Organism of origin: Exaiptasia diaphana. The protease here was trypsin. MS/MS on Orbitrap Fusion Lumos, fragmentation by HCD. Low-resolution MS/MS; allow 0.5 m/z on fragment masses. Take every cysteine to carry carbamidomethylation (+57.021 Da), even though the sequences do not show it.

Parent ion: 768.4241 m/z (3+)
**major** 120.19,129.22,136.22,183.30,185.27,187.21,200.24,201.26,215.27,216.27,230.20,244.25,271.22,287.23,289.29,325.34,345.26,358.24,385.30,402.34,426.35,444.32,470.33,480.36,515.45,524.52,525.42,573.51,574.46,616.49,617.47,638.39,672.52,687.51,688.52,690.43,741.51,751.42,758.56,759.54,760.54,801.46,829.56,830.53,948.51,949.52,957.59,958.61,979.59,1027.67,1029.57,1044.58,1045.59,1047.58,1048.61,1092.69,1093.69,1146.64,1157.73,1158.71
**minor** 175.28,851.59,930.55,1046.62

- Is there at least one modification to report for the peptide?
  No modifications to list.

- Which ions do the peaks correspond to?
  175.28 y1 +R, 289.29 y2 +N, 402.34 y3 +L, 515.45 y4 +I, 616.49 y5 +T, 687.51 y6 +A, 758.56 y7 +A, 829.56 y8 +A, 957.59 y9 +Q, 1044.58 y10 +S, 1157.73 y11 +L, 215.27 b2 +IT, 444.32 b4 +QT, 690.43 b6 +FV, 948.51 b8 +EE, 1047.58 b9 +V, 1146.64 b10 +V, 271.22 y2-H2O, 385.30 y3-NH3, 741.51 y7-NH3, 325.34 b3-H2O, 426.35 b4-H2O, 801.46 b7-H2O, 1029.57 b9-H2O, 187.21 a2, 930.55 y17^2+ or b8-H2O, 120.19 F immonium, 617.47 y5 iso1, 688.52 y6 iso1, 759.54 y7 iso1, 830.53 y8 iso1, 949.52 b8 iso1, 958.61 y9 iso1, 1045.59 y10 iso1, 1048.61 b9 iso1, 1158.71 y11 iso1

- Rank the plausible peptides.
  1. ITQTFVEEVVLSQAAATILNR (confidence 0.99)

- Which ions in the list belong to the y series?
  y1, y2, y3, y4, y5, y6, y7, y8, y9, y10 and y11.

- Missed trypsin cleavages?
  There are none.

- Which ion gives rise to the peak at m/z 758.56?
  The peak at m/z 758.56 is the ion y7, which here means the last 7 residues (AATILNR), charge 1+.

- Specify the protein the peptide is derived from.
  F-actin-uncapping protein LRRC16A-like (A0A913XXH1), residues 818 to 838; the same sequence is also encoded elsewhere (other genes: 4).